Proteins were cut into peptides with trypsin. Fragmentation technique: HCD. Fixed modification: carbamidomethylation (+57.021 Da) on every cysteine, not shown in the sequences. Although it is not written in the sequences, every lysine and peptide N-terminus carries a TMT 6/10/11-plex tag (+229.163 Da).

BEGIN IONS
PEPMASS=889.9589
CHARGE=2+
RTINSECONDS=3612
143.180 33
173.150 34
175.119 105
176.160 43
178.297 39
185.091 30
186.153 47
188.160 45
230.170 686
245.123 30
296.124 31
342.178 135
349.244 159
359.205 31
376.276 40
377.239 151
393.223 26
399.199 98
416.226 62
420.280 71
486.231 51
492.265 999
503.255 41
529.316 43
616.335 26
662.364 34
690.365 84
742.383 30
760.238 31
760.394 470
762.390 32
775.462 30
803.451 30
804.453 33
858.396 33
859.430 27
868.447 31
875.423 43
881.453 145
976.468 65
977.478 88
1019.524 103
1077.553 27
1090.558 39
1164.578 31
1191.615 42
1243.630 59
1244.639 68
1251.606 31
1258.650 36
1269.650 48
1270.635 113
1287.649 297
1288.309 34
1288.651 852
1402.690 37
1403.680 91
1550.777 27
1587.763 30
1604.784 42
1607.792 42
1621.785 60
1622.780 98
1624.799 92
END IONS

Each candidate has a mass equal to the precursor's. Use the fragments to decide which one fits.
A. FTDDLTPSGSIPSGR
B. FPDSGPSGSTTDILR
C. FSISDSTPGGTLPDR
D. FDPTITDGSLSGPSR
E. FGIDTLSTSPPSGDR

FDPTITDGSLSGPSR, candidate D. The b and y ions that match come to 9 for A, 4 for B, 4 for C, 16 for D and 5 for E.

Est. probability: 99%
Peak annotations:
- y1, 175.119
- y3, 359.205
- y4, 416.226
- y5, 503.255
- y6, 616.335
- y8, 760.394
- y9, 875.423
- y10, 976.468
- y13, 1287.649
- y14, 1402.690
- b1, 377.239
- b2, 492.265
- b4, 690.365
- b5, 803.451
- b7, 1019.524
- b14, 1604.784
- y2-NH3, 245.123
- y3-NH3, 342.178
- y4-NH3, 399.199
- y5-NH3, 486.231
- y8-H2O, 742.383
- y9-NH3, 858.396
- y13-H2O, 1269.650
- y13-NH3, 1270.635
- b10-H2O, 1258.650
- a1, 349.244
- prec-NH3++, 881.453
- internal-PS, 185.091
- tag ion, 230.170